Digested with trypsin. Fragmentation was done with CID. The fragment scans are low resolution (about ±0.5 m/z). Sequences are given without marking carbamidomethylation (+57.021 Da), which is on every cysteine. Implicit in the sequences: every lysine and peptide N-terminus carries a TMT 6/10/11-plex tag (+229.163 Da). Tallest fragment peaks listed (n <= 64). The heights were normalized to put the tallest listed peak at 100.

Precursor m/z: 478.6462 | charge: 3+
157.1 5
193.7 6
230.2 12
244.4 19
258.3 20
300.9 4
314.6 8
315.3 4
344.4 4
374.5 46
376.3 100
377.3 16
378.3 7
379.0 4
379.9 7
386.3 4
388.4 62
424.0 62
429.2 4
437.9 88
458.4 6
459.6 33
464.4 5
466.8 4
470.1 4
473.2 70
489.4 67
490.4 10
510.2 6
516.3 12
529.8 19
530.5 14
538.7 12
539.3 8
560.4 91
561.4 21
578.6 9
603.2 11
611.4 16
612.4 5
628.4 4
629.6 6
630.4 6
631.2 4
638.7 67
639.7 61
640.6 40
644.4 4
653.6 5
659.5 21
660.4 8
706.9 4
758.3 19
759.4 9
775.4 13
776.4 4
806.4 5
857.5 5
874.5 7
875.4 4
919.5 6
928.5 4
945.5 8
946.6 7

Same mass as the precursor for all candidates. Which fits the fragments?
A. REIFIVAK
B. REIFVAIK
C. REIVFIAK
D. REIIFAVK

Which one? B, REIFVAIK. Series b and y, matched ions: 12 for A, 18 for B, 12 for C and 9 for D.

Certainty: near certain, 99%
Marked peaks: b(1)(2+) at 193.7; b(2)(2+) at 258.3; y(1) at 376.3; y(1)+i at 377.3; b(1) at 386.3; b(4)(2+) at 388.4; b(5)(2+) at 437.9; y(2) at 489.4; y(2)+i at 490.4; b(7)(2+) at 529.8; y(3) at 560.4; y(3)+i at 561.4; b(3)-NH3 at 611.4; b(3)-NH3+i at 612.4; b(3) at 628.4; y(4) at 659.5; y(4)+i at 660.4; b(4) at 775.4; b(4)+i at 776.4; b(5)-NH3 at 857.5; b(5) at 874.5; b(5)+i at 875.4; y(6) at 919.5; b(6) at 945.5